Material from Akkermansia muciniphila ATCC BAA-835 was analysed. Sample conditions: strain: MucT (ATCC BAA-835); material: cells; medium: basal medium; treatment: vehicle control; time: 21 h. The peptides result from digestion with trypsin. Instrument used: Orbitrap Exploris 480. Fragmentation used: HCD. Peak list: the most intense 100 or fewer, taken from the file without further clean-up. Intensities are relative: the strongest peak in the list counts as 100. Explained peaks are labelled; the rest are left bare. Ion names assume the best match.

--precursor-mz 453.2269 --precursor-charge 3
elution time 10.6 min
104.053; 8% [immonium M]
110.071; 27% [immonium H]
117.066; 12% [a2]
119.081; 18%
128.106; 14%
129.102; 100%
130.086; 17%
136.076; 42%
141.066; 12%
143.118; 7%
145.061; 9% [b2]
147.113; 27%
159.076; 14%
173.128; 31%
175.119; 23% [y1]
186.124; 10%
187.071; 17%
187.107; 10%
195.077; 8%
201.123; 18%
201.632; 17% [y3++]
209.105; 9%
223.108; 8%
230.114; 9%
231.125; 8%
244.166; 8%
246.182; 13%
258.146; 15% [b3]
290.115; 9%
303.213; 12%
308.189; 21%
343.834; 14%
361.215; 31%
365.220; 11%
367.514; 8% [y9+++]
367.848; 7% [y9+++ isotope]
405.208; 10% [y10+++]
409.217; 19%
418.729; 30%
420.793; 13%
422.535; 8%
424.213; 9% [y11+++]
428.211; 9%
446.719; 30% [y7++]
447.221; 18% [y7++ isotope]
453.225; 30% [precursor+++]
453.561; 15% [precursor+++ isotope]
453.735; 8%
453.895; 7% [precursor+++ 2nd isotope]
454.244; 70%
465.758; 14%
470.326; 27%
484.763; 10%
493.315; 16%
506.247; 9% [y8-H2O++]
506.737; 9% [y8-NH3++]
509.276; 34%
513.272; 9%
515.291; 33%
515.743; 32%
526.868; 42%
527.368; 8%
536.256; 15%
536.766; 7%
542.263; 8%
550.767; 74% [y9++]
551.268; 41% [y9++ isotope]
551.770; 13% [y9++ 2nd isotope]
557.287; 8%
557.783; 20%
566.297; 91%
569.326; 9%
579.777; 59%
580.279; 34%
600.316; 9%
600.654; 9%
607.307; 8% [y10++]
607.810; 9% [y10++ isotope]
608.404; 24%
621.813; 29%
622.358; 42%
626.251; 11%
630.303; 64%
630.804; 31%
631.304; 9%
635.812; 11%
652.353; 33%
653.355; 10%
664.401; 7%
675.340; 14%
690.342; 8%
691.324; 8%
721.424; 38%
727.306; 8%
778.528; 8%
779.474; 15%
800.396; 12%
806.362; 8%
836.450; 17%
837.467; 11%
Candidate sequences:
- SGIAHTMEEARR, very strong, 99%
Modified residues: none; Elemental formula: C54H92N20O19S; Error: +1.5 ppm; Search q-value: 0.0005; Source protein: Carbamoyl phosphate synthase large chain (carB, B2URJ1); Residues: 146-157; Order taken from the database: A4-H5, T6-E9, A10-R11